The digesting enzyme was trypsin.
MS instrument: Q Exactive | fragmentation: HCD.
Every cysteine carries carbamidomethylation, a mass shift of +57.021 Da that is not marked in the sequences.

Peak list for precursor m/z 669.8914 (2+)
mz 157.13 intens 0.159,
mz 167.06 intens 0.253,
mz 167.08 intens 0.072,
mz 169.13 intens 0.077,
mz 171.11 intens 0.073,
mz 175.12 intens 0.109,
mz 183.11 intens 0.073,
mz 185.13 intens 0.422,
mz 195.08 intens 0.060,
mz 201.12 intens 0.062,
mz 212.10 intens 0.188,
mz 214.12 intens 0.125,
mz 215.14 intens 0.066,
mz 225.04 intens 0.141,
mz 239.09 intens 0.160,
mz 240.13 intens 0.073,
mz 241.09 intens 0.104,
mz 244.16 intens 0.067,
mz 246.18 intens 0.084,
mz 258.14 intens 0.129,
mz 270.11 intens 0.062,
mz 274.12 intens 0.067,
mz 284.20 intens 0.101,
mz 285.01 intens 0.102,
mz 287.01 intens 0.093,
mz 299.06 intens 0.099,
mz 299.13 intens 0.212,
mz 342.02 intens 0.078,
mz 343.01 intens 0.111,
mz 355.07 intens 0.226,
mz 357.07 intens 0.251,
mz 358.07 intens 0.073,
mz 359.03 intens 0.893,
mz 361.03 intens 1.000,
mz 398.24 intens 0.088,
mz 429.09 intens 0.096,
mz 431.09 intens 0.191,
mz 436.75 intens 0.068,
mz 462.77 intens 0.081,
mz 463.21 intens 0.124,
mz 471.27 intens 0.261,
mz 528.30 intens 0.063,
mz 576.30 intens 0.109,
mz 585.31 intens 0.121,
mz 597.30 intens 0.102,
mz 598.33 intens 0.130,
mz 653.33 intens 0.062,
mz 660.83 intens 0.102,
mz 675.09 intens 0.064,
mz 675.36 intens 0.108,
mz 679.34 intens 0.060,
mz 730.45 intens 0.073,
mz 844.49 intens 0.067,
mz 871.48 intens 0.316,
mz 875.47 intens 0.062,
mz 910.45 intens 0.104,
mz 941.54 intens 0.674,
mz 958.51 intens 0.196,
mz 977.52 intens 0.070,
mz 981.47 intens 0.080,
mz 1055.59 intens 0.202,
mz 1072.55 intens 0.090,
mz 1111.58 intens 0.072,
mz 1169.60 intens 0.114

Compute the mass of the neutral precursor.
In daltons, 1337.768, from (m/z − 1.00728) × 2.

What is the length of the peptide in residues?
Residues: 13.

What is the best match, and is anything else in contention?
IAVNPNTANVVVK
Est. probability: 99%

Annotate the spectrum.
{"246.18": "y2", "730.45": "y7", "844.49": "y8", "941.54": "y9", "471.27": "y9 2+", "1055.59": "y10", "528.30": "y10 2+", "185.13": "b2", "284.20": "b3", "398.24": "b4", "462.77": "y9-NH3 2+", "977.52": "b10-NH3", "157.13": "a2", "597.30": "internal-PNTANV"}